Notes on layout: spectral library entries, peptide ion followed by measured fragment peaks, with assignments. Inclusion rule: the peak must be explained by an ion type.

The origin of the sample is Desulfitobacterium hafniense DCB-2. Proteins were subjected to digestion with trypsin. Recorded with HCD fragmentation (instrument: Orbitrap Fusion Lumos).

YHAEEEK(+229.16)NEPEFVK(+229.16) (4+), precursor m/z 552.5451
102.056 14 Imm-E
110.072 17 Imm-H
120.082 50 Imm-F
136.077 5 Imm-Y
199.109 15 internal EP-CO
227.104 21 internal EP
230.172 40 whole tag
273.137 18 a2
301.132 81 b2
372.170 19 b3
376.279 100 y1
475.348 69 y2
501.213 9 b4
558.784 10 b7²⁺
615.807 17 b8²⁺
622.418 48 y3
671.814 9 b9-NH3²⁺
680.329 17 b9²⁺
733.448 6 y4-H2O
751.459 13 y4
Confidence in the match: 99%

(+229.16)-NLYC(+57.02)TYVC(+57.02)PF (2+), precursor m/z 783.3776
120.082 17 Imm-F
133.044 19 Imm-C(cam)
136.077 46 Imm-Y
230.172 50 whole tag
263.141 100 y2
344.216 28 b1
429.308 20 a2
457.302 49 b2
620.365 43 b3
752.402 18 a4
780.399 55 b4
863.437 27 b5-H2O
881.446 71 b5
1016.518 36 a6
1026.500 23 b6-H2O
1044.512 32 b6
Confidence in the match: 99%

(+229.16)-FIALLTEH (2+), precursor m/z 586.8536
102.056 4 Imm-E
110.072 47 Imm-H
120.082 2 Imm-F
156.078 100 y1
185.130 1 internal IA
230.172 22 whole tag
267.111 20 y2-H2O
285.122 7 y2
298.215 2 internal IAL
349.247 10 a1
368.159 1 y3-H2O
377.242 29 b1
386.170 6 y3
462.332 10 a2
490.327 35 b2
499.255 2 y4
533.370 6 a3
561.365 87 b3
646.454 8 a4
674.450 73 b4
759.538 3 a5
787.534 27 b5
860.587 2 a6
870.571 12 b6-H2O
888.582 9 b6
999.613 3 b7-H2O
1017.625 4 b7
Confidence in the match: 99%